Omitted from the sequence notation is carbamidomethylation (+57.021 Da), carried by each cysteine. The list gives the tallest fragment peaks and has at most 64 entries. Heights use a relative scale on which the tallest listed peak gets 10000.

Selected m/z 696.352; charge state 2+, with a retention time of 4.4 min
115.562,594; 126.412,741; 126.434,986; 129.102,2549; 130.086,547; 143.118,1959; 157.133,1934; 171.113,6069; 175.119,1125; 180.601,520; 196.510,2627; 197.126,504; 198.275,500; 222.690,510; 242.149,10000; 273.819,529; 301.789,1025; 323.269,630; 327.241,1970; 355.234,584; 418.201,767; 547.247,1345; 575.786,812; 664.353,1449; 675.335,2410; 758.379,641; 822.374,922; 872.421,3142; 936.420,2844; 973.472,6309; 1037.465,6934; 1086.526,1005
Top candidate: VAAITNM[+15.9949]KENER
Confidence in the match: 99%
Mods: oxidation on M7; Theoretical neutral mass: 1390.6875 Da; Backbone bonds with an ion: 9 of 11; Source protein: Structural maintenance of chromosomes protein (SMACR_01999, A0A8S8ZS30); Protein positions: 144-155; Observed mass: 1390.689 Da
Assigned peaks: 143.118 a2, 171.113 b2, 175.119 y1, 242.149 b3, 327.241 a4, 355.234 b4, 418.201 y3, 547.247 y4, 575.786 y9^2, 664.353 precursor-CH4SO^2, 675.335 y5, 758.379 y6-CH4SO, 822.374 y6, 872.421 y7-CH4SO, 936.420 y7, 973.472 y8-CH4SO, 1037.465 y8

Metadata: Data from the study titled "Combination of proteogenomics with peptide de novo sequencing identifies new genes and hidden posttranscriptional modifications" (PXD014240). Species sampled: Sordaria macrospora. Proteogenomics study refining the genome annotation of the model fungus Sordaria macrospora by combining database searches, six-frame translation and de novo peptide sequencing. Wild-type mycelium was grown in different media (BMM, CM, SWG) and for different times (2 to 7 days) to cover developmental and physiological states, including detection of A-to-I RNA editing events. Conditions of this sample: strain: R19027 (wild type); genotype: wild type; genome: PRJNA391581; material: mycelium; time: 7 days; medium: BMM liquid medium; method: trypsin digestion, pH 8. Proteolysis was carried out with trypsin.